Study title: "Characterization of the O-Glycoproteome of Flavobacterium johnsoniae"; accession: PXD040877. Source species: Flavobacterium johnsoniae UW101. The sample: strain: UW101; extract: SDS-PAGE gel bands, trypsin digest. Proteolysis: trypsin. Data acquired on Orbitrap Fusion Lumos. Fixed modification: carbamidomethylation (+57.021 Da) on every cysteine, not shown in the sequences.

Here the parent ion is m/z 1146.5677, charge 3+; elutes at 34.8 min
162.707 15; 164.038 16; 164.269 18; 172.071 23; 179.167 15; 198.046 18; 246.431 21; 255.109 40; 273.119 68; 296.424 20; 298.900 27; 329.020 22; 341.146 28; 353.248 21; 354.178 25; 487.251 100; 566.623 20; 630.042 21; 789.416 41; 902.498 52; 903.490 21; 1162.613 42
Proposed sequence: GNTVENASIIHIQNEPSDNEILM[+15.9949]LSSKPNEK [60%]
Annotation:
162.707 15 none; 164.038 16 none; 164.269 18 none; 172.071 23 b2; 179.167 15 none; 198.046 18 none; 246.431 21 none; 255.109 40 b3-H2O; 273.119 68 b3; 296.424 20 none; 298.900 27 none; 329.020 22 none; 341.146 28 internal-NEP; 353.248 21 none; 354.178 25 b4-H2O; 487.251 100 y4; 566.623 20 none; 630.042 21 none; 789.416 41 y7; 902.498 52 y8; 903.490 21 none; 1162.613 42 y10